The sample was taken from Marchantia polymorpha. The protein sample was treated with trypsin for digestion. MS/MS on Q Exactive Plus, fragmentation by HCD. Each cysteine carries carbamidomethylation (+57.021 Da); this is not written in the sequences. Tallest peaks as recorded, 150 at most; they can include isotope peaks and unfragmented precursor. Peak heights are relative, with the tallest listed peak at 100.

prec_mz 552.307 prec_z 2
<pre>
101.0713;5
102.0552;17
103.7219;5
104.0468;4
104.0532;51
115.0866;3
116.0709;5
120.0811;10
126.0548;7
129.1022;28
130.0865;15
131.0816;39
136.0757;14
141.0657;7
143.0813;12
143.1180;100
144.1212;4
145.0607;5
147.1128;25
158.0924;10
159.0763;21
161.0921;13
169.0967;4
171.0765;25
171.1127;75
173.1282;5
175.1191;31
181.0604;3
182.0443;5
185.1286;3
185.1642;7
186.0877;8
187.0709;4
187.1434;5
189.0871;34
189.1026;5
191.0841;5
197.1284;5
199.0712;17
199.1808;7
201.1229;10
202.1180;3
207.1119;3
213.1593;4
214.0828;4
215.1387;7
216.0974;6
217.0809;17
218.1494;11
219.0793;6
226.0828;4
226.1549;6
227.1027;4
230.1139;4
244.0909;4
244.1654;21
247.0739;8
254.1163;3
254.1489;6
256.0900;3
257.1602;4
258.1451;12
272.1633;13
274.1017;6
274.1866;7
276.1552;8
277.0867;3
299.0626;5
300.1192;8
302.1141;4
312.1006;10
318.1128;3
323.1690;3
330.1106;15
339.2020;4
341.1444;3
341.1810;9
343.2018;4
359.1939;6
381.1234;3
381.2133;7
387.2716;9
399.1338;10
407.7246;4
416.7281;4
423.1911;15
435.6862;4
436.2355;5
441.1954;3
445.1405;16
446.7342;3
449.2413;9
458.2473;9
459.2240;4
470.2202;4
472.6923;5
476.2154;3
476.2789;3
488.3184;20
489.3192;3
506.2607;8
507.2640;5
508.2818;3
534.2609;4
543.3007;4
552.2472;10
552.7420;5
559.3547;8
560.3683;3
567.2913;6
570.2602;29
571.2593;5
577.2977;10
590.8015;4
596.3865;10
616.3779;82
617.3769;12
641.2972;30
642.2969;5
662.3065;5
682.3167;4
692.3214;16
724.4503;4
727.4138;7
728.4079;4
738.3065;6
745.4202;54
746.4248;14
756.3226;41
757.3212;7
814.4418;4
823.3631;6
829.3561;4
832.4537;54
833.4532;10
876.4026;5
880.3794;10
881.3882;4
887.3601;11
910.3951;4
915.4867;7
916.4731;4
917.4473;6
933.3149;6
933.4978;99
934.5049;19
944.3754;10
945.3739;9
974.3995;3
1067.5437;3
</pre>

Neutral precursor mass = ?
Neutral mass = 2 × (m/z − 1.00728) = 1102.599 Da.

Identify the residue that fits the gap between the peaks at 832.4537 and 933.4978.
Difference 101.0441, in line with threonine (T) (residue mass 101.0477).

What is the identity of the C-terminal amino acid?
R, arginine.

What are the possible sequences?
AVTSEGATLVR
Estimated probability: 0.99

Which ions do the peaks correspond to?
175.1191,y1
274.1866,y2
387.2716,y3
488.3184,y4
559.3547,y5
616.3779,y6
745.4202,y7
832.4537,y8
416.7281,y8++
933.4978,y9
171.1127,b2
272.1633,b3
359.1939,b4
158.0924,y1-NH3
257.1602,y2-NH3
727.4138,y7-H2O
814.4418,y8-H2O
407.7246,y8-H2O++
915.4867,y9-H2O
916.4731,y9-NH3
458.2473,y9-H2O++
254.1489,b3-H2O
341.1810,b4-H2O
470.2202,b5-H2O
143.1180,a2
244.1654,a3
543.3007,p-H2O++
159.0763,internal EG-CO
161.0921,internal TS-CO
171.0765,internal TS-H2O
173.1282,internal VT-CO
185.1642,internal LV-CO
187.0709,internal EG
187.1434,internal TL-CO
189.0871,internal TS
197.1284,internal TL-H2O
199.0712,internal SE-H2O
201.1229,internal VT
213.1593,internal LV
215.1387,internal TL
217.0809,internal SE
230.1139,internal GAT
274.1017,internal SEG
102.0552,E immonium
144.1212,a2 isotope
489.3192,y4 isotope
617.3769,y6 isotope
746.4248,y7 isotope
833.4532,y8 isotope
934.5049,y9 isotope

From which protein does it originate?
Altered inheritance of mitochondria protein 24, mitochondrial (Mp_7g15440, A0AAF6BZW3), residues 136 to 146.